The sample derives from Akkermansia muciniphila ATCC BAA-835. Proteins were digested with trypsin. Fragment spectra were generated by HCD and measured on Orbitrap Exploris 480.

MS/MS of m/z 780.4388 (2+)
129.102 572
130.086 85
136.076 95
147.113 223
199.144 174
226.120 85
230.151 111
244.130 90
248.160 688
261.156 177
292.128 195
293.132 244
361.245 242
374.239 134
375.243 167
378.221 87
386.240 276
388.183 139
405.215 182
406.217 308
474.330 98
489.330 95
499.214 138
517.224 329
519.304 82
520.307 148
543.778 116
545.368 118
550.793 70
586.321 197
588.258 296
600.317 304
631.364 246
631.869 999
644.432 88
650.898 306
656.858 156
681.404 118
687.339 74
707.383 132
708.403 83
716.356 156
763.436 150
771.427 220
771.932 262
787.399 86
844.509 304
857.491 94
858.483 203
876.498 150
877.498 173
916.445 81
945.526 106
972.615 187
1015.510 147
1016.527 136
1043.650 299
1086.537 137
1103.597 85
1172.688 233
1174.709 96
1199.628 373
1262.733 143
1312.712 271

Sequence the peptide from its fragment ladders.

The precursor at m/z 780.4388, charge 2+, has a neutral mass of 1558.863 Da.

y series read C-terminus first; origin at water plus a proton (19.018):
y1 147.113: +128.095 = K
y2 248.160: +101.047 = T
y3 361.245: +113.085 = L/I
y4 474.330: +113.085 = L/I
y5 545.368: +71.038 = A
y6 644.432: +99.064 = V
y8 844.509: +200.077 = a mass that would fit A + E, or C + P
y9 972.615: +128.106 = K
y10 1043.650: +71.035 = A
y11 1172.688: +129.038 = E
Mass difference, last y ion to MH+: 387.18 = residues left unassigned

The b-ion series, read from the N-terminus, with a start of 1.007 (one proton):
b? 388.183: +387.176 = residues left unassigned
b? 517.224: +129.041 = E
b? 588.258: +71.034 = A
b? 716.356: +128.098 = K
b? 787.399: +71.043 = A
b? 916.445: +129.046 = E
b? 1015.510: +99.065 = V
b? 1086.537: +71.027 = A
b? 1199.628: +113.091 = L/I
b? 1312.712: +113.084 = L/I
MH+ - H2O - last b ion: 229.15 = a mass that would fit K + T

Result: [387.176]EAKAEVALLTK, incomplete where a mass is shown. Mass does not tell L from I, so L stands for either.

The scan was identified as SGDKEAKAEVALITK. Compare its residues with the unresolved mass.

- SGDK: calculated 387.175, observed 387.176
The peptide's calculated mass is 1558.857 Da.

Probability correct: 99%
Marked peaks: y2 248.16 | y1-18 129.10 | b12 1199.63 | b5 517.22 | y12^2+ 650.90 | b12^2+ 600.32 | y8 844.51 | y10 1043.65 | b6 588.26 | b13 1312.71 | parent-17^2+ 771.93 | y3 361.25 | y11 1172.69 | y1 147.11 | parent-18^2+ 771.43 | y9 972.62 | b7 716.36 | b13^2+ 656.86 | b10 1015.51 | b4 388.18 | b5-18 499.21 | b11 1086.54 | b14^2+ 707.38 | y5 545.37 | b11^2+ 543.78 | y2-18 230.15 | y4 474.33 | DK internal 244.13 | y6 644.43 | b8 787.40 | y1-17 130.09 | y13^2+ 708.40 | b9 916.45